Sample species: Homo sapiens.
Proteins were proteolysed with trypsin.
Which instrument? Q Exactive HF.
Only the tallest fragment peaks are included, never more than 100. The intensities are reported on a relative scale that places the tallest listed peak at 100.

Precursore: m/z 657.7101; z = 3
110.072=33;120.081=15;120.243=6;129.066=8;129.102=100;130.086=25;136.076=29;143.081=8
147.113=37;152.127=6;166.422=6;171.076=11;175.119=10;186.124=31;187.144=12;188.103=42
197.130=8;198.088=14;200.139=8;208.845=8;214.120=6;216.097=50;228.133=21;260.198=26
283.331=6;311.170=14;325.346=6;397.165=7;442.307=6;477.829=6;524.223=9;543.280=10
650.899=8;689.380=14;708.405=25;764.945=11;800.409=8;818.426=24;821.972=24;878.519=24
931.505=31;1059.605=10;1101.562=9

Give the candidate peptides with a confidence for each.
NTLNIDKLKIETAQELK (confident)

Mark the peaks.
m/z 129.102: y1-H2O
m/z 130.086: y1-NH3
m/z 147.113: y1
m/z 188.103: a2
m/z 198.088: b2-H2O
m/z 200.139: int(LN-CO)
m/z 216.097: b2
m/z 228.133: int(LN)
m/z 260.198: y2
m/z 311.170: b3-H2O
m/z 650.899: y11++
m/z 689.380: y6
m/z 708.405: y12++
m/z 764.945: y13++
m/z 800.409: y7-H2O
m/z 818.426: y7
m/z 821.972: y14++
m/z 878.519: y15++
m/z 931.505: y8
m/z 1059.605: y9

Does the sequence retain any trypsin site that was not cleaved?
The count is 2, after K7 and K9.